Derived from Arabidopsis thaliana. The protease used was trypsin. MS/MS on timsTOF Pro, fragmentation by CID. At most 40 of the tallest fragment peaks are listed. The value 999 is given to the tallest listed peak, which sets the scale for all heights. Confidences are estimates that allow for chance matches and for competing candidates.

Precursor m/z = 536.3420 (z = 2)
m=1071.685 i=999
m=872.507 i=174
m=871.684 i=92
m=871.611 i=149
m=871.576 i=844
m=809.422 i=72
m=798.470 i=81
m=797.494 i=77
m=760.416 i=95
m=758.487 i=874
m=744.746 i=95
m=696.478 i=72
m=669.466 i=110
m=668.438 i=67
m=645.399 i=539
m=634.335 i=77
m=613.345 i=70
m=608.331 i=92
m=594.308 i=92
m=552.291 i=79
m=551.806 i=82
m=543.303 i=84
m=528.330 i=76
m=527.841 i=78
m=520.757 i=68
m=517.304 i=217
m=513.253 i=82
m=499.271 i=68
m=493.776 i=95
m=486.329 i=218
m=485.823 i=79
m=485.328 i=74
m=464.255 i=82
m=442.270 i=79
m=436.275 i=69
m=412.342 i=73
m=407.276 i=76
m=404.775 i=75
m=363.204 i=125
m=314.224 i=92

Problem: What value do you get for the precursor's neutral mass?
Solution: Applying (m/z − 1.00728) × 2 yields 1070.669 Da.

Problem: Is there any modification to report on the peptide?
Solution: No, none to report.

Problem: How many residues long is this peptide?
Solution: A total of 10 residues.

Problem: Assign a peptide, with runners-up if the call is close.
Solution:
1. TVIIKELAGK [confident, 99%]

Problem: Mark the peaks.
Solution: y5 517.30; y6 645.40; y7 758.49; y8 871.58; y9²⁺ 485.82; precursor-NH3²⁺ 527.84; precursor 1071.69; internal KELA 442.27